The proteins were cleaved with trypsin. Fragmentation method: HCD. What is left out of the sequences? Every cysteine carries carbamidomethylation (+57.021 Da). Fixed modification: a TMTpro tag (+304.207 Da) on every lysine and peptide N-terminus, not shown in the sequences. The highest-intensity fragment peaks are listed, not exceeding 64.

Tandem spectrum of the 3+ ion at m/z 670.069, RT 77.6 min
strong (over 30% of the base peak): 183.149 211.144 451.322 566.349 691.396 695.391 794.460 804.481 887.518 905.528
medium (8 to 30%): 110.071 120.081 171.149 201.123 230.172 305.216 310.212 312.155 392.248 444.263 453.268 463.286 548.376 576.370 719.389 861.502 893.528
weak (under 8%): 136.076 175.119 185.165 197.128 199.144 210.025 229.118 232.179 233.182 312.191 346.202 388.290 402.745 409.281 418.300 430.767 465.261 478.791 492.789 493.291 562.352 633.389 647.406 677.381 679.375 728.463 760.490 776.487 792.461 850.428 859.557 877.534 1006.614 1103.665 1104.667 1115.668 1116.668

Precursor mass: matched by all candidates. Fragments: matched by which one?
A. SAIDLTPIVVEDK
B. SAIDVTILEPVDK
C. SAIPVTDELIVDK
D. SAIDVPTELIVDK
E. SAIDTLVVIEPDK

The answer is A, SAIDLTPIVVEDK. Matched b and y fragment ions: 14 for A, 6 for B, 5 for C, 7 for D and 9 for E.

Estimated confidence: 99%
Annotated peaks: 171.149 is int(VV-CO); 183.149 is int(PI-CO); 199.144 is int(VV); 201.123 is int(ID-CO); 211.144 is int(PI); 229.118 is int(ID); 305.216 is tag ion; 310.212 is int(PIV); 312.191 is int(LTP); 392.248 is b1; 409.281 is int(PIVV); 451.322 is y1; 463.286 is b2; 548.376 is a3; 566.349 is y2; 576.370 is b3; 677.381 is y3-H2O; 691.396 is b4; 695.391 is y3; 776.487 is a5; 794.460 is y4; 804.481 is b5; 877.534 is a6; 887.518 is b6-H2O; 893.528 is y5; 905.528 is b6; 1006.614 is y6; 1103.665 is y7; 1115.668 is b8; 1116.668 is b8+i